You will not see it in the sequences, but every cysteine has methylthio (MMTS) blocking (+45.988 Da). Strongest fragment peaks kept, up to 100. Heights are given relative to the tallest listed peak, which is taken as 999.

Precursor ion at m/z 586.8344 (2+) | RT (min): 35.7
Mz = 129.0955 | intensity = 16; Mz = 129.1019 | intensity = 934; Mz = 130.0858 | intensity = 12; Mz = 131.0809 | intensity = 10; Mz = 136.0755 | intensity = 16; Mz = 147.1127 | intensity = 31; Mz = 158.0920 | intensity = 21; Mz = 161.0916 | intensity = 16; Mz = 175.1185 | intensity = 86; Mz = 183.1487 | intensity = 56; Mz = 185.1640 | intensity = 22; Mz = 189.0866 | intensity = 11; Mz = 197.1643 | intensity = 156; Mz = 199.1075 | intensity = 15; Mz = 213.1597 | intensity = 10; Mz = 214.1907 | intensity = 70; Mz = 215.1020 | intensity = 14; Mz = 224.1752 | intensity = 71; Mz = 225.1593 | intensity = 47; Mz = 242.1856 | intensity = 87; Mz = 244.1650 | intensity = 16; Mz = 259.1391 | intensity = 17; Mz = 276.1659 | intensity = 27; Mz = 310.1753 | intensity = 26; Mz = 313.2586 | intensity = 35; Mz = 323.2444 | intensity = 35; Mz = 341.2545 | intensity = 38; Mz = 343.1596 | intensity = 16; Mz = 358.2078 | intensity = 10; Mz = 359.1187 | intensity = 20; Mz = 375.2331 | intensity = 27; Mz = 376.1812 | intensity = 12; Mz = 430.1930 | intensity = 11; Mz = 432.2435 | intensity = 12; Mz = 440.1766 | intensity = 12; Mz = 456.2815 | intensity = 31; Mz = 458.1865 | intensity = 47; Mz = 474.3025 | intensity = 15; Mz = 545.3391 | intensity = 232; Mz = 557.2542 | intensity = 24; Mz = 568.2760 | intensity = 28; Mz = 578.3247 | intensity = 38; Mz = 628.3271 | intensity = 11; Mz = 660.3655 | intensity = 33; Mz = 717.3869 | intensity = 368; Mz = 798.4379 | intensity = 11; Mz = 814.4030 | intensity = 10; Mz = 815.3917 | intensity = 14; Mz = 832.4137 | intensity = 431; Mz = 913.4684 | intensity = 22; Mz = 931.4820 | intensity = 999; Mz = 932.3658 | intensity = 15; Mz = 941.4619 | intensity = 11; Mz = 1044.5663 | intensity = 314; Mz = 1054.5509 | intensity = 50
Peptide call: KIVDGDAVVTR
Certainty: 0.99
PTMs: none; Molecular formula: C50H89N15O17; Share of listed intensity explained: 67%; Cleavages seen: 10 of 10; Protein match: AAA+ ATPase domain-containing protein (AXG93_2016s1270, A0A176VWR6); Location: 297-307; Measured neutral mass: 1171.654 Da
Annotated peaks:
931.4820 → y_9
832.4137 → y_8
717.3869 → y_7
1044.5663 → y_10
545.3391 → y_5
242.1856 → b_2
175.1185 → y_1
224.1752 → b_2-H2O
214.1907 → a_2
225.1593 → b_2-NH3
578.3247 → p-NH3^2
341.2545 → b_3
313.2586 → a_3
323.2444 → b_3-H2O
660.3655 → y_6
456.2815 → b_4
375.2331 → y_3
276.1659 → y_2
913.4684 → y_9-H2O
185.1640 → internal IV-CO
158.0920 → y_1-NH3
359.1187 → internal DGDA
259.1391 → y_2-NH3
343.1596 → internal GDAV
474.3025 → y_4
815.3917 → y_8-NH3
215.1020 → internal VD
798.4379 → b_8
628.3271 → b_6
213.1597 → internal IV
358.2078 → y_3-NH3
814.4030 → y_8-H2O

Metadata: Species: Marchantia polymorpha. The proteins underwent trypsin digestion. Acquisition: HCD on Orbitrap Exploris 480.